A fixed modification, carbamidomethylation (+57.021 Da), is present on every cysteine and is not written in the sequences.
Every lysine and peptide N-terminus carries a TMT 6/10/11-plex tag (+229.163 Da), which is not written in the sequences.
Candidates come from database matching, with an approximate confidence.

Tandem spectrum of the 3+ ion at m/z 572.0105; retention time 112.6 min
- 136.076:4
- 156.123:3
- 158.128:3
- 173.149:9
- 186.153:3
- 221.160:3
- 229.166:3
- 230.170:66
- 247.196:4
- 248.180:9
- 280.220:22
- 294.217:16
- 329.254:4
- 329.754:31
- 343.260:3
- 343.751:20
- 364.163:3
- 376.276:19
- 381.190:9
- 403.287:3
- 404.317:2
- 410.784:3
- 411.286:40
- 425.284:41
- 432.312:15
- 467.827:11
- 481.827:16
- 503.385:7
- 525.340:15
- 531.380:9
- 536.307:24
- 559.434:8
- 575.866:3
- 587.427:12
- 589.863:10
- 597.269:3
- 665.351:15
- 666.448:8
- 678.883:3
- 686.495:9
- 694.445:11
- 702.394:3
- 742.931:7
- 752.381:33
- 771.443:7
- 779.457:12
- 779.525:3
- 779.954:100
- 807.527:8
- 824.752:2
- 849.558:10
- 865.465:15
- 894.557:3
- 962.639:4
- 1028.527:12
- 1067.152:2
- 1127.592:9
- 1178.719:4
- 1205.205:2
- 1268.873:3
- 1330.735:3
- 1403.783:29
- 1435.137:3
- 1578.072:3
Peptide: KVYLSECK
Posterior probability: 99%
Monoisotopic mass: 1713.0104 Da | Error: -0.4 ppm | Matched intensity: 47% | Measured neutral mass: 1713.010 Da | Order taken from the database: none
Interpreted peaks: 376.276 y1 +K, 536.307 y2 +C, 665.351 y3 +E, 752.381 y4 +S, 865.465 y5 +L, 1028.527 y6 +Y, 1127.592 y7 +V, 587.427 b1 +K, 294.217 b1(2+), 686.495 b2 +V, 343.751 b2(2+), 849.558 b3 +Y, 425.284 b3(2+), 962.639 b4 +L, 481.827 b4(2+), 525.340 b5(2+) +S, 1178.719 b6 +E, 589.863 b6(2+), 559.434 a1, 136.076 Imm-Y, 230.170 whole tag

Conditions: Origin (species): Homo sapiens. Sample details: material: lung tissue; clinical group: never-smoker lung adenocarcinoma without EGFR or ALK alteration; extract: tryptic peptides, high-pH reversed-phase fraction, global proteome; fraction: 21. The digesting enzyme was trypsin. Recorded with HCD fragmentation (instrument: Q Exactive).